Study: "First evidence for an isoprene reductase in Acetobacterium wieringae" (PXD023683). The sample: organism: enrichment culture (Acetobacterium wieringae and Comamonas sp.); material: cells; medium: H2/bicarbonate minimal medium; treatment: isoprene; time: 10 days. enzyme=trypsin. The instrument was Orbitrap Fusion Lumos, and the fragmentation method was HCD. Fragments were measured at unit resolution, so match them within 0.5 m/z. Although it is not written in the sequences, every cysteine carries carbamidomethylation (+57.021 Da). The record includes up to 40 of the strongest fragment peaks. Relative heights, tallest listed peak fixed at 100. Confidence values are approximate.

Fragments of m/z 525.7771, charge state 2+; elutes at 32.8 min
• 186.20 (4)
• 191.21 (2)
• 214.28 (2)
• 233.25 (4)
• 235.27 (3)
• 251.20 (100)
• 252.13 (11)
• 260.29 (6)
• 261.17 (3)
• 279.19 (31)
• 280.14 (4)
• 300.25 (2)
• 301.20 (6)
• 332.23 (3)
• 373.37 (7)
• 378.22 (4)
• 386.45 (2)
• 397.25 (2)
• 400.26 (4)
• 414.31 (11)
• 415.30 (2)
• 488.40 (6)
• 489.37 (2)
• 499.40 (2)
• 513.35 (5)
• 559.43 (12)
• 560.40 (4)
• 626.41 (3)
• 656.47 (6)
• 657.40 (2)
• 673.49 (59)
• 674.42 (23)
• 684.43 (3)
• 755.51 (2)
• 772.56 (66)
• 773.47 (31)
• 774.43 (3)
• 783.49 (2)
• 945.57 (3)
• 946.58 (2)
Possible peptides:
#1 DYVNADLLK | secure
Precursor mass error: +0.3 ppm
Matched intensity: 80%
Bond coverage: 6 of 8
Measured neutral mass: 1049.540 Da
Stretches of unproven order: D1-Y2, L8-K9
Interpreted peaks:
251.20 → a2
260.29 → y2
279.19 → b2
373.37 → y3
378.22 → b3
488.40 → y4
489.37 → y4 isotope
559.43 → y5
560.40 → y5 isotope
656.47 → y6-NH3
657.40 → y6-NH3 isotope
673.49 → y6
674.42 → y6 isotope
755.51 → y7-NH3
772.56 → y7
773.47 → y7 isotope